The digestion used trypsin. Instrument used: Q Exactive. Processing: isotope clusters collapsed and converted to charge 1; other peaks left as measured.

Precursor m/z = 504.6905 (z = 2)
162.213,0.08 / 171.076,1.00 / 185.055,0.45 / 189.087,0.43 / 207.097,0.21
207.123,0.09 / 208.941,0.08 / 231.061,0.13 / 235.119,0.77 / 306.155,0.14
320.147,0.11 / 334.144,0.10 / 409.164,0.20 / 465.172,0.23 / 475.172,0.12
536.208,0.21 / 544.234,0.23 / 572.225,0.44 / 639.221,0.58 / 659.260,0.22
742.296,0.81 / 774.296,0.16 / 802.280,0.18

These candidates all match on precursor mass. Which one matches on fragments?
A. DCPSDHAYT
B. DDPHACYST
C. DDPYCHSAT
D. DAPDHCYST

The answer is B, DDPHACYST. b and y ions that find a matching peak: 0 for A, 6 for B, 1 for C and 4 for D.

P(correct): 99%
Peaks accounted for:
- 189.087: y_2-H2O
- 207.097: y_2
- 231.061: b_2
- 306.155: int. PHA
- 409.164: int. PHAC
- 465.172: b_4
- 475.172: int. HACY
- 536.208: b_5
- 572.225: int. PHACY
- 639.221: b_6
- 659.260: int. PHACYS
- 802.280: b_7